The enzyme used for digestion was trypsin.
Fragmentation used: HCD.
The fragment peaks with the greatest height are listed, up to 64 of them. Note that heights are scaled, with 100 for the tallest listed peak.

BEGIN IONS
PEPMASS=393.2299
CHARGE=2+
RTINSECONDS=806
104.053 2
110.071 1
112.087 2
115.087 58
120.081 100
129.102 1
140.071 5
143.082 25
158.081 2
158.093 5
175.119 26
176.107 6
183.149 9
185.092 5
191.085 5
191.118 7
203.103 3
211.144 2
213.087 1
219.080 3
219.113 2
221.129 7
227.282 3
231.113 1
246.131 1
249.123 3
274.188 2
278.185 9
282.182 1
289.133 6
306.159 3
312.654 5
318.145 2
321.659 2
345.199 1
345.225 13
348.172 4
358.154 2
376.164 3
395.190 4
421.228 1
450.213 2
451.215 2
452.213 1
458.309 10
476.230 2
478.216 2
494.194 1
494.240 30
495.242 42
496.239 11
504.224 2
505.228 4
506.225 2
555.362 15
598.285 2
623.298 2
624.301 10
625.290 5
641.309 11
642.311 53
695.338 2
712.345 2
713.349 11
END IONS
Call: ETPIAVR
Estimated confidence: probable, 90%
Molecular formula: C34H60N10O11
Precursor mass error: +1.2 ppm
Marked peaks: {"y1": 175.119, "y2": 274.188, "y3": 345.225, "y4": 458.309, "y5": 555.362, "y5(2+)": 278.185, "y1-17": 158.093, "b2-18": 213.087, "a2": 203.103, "immonium R-17": 112.087}